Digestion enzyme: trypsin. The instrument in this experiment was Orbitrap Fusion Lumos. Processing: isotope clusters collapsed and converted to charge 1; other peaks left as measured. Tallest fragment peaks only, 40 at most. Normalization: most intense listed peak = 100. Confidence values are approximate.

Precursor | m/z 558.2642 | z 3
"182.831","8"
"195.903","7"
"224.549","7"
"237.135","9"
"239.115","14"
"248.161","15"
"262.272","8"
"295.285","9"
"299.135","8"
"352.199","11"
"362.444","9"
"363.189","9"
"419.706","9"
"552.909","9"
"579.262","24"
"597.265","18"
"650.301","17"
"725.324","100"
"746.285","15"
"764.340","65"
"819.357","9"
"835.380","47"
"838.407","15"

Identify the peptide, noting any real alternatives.
VHSGSEQLANASEDTK (99%)

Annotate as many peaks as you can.
725.324 b7; 764.340 y7; 835.380 y8; 579.262 y5; 597.265 b6; 650.301 y6; 838.407 b8; 248.161 y2; 363.189 y3; 237.135 b2; 419.706 b8²⁺; 299.135 b6²⁺

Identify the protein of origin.
Ran-specific GTPase-activating protein 2 (YRB2, P40517), residues 177 to 192.

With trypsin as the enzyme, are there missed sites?
Count: 0.

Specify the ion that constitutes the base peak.
At m/z 725.324 the ion is b7, which denotes the first 7 residues (VHSGSEQ), charge 1+.

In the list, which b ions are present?
b2, b6, b7 and b8.